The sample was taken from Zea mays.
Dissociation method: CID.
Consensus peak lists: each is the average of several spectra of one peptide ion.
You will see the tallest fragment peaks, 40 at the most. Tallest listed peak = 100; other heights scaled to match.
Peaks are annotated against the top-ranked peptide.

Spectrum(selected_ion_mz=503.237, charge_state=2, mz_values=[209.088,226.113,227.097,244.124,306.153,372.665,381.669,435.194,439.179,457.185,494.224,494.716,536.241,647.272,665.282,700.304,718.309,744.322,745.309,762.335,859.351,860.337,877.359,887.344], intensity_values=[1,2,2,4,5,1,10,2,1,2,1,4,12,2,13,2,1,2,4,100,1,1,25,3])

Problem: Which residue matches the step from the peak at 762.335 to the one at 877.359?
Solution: Peak-to-peak difference 115.024; matches aspartate (D), residue mass 115.027.

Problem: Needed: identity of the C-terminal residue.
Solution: The residue is arginine (R).

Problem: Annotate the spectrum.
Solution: {"y2 +MR": 306.153, "y3 +E": 435.194, "y4 +T": 536.241, "y5 +E": 665.282, "y6 +P": 762.335, "y6^2+": 381.669, "y7 +D": 877.359, "y7^2+": 439.179, "b2 +KD": 244.124, "b6": 700.304, "y5-H2O": 647.272, "y6-H2O": 744.322, "y6-NH3": 745.309, "y6-H2O^2+": 372.665, "y7-H2O": 859.351, "y7-NH3": 860.337, "b2-H2O": 226.113, "b2-NH3": 227.097, "parent-H2O^2+": 494.224, "parent-NH3^2+": 494.716, "PETE internal": 457.185}

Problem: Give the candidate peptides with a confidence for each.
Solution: KDPETEMR
Confidence in the match: 99%